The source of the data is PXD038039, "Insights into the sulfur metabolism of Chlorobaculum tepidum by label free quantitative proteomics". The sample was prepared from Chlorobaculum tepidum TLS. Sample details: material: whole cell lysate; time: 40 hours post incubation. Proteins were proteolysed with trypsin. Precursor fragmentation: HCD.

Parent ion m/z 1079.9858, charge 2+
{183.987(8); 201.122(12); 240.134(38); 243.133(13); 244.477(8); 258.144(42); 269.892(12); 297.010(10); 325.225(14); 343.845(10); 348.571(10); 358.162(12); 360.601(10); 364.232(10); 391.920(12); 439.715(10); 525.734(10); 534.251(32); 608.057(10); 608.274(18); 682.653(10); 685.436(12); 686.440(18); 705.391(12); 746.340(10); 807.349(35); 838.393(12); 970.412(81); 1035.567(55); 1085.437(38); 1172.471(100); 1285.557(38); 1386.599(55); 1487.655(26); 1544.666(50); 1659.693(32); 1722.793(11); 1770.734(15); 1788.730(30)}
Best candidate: LGSIEDGTTLSDYASDETER
Confidence: 0.99
PTMs: none; Cleavages seen: 12 of 19; Protein: Elongation factor G (fusA-2, Q8KG26); Observed mass: 2157.957 Da; Order taken from the database: L1-S3, A14-D16, E17-R20
What each peak is: int SI 201.12, b3-H2O 240.13, int IE 243.13, b3 258.14, int IED 358.16, y4 534.25, y7 807.35, y8 970.41, y9 1085.44, y10 1172.47, y11 1285.56, y12 1386.60, y13 1487.66, y14 1544.67, y15 1659.69, y16-H2O 1770.73, y16 1788.73